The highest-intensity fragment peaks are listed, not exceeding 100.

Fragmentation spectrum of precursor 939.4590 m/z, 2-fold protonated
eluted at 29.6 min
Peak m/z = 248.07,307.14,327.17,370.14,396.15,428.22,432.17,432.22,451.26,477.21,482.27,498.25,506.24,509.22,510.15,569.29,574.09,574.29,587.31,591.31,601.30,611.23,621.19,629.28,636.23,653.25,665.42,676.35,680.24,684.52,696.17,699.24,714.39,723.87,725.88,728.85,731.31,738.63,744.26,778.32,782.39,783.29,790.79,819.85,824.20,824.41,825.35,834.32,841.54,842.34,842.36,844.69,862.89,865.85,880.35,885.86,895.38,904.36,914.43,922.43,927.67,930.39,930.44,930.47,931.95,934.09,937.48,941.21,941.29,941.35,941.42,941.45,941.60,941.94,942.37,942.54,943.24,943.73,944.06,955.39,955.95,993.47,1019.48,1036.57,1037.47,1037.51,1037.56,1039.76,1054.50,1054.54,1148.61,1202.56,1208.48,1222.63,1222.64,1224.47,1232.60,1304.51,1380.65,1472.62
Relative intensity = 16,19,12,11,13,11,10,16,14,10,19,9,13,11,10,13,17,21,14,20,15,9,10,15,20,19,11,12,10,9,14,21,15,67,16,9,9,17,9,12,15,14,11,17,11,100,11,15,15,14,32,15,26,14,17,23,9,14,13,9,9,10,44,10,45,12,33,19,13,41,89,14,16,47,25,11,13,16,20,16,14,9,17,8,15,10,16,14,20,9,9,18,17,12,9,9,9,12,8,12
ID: GSTGEPQGQVLPTGAWHR, probability 50%
Neutral mass: 1876.903 Da
Fragment ions: 432.17 = b5; 498.25 = y3; 569.29 = y4; 574.29 = y10-NH3++; 723.87 = y13++; 824.41 = y7; 842.36 = b9; 930.47 = p-H2O++; 937.48 = y8; 941.45 = b10; 1036.57 = y9; 1037.47 = b11-NH3; 1054.50 = b11; 1380.65 = b15

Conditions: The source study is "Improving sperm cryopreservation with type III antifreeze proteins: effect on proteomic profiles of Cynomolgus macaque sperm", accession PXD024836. The sample: organism: Macaca fascicularis; material: sperm. Enzyme used for proteolysis: trypsin. Data acquired on timsTOF Pro.